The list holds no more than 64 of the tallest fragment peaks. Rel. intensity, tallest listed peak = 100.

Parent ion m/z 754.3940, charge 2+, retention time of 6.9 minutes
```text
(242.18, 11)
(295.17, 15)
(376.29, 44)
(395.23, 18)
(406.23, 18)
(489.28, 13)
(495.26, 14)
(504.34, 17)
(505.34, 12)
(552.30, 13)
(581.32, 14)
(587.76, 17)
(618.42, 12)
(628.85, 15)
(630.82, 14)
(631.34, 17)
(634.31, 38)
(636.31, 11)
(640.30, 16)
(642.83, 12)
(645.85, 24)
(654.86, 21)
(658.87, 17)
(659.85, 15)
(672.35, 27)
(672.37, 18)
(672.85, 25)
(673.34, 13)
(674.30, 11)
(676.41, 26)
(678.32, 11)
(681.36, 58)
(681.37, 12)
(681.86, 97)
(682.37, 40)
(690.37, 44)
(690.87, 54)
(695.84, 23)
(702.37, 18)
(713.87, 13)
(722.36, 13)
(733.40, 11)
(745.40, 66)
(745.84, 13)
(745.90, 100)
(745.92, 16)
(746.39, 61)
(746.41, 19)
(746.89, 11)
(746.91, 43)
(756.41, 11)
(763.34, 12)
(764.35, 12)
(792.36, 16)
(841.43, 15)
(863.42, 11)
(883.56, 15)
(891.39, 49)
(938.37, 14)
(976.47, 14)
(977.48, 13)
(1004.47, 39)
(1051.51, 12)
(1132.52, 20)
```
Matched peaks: y3 +KTK = 376.29 | y4 +Q = 504.34 | y8++ = 495.26 | b5 = 634.31 | b6 +E = 763.34 | b7 +Q = 891.39 | b8 +L = 1004.47 | b9 +Q = 1132.52 | b11++ +KT = 681.36 | a7 = 863.42 | a8 = 976.47
Best hit: YARQDEQLQKTK, 0.99
PTMs: none
Monoisotopic mass: 1506.7791 Da
Precursor error: -3.7 ppm
Explained intensity: 21%
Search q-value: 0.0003
Cleavage: one end was not made by the enzyme
Stretches of unproven order: Y1-Q4, K10-T11

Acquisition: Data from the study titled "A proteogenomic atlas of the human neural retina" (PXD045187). The sample was obtained from Homo sapiens. Sample details: material: neural retina; clinical group: healthy (no visual impairment). The protease used was chymotrypsin. Spectrometer: timsTOF Pro 2. Expect fragment mass errors of up to 0.5 m/z.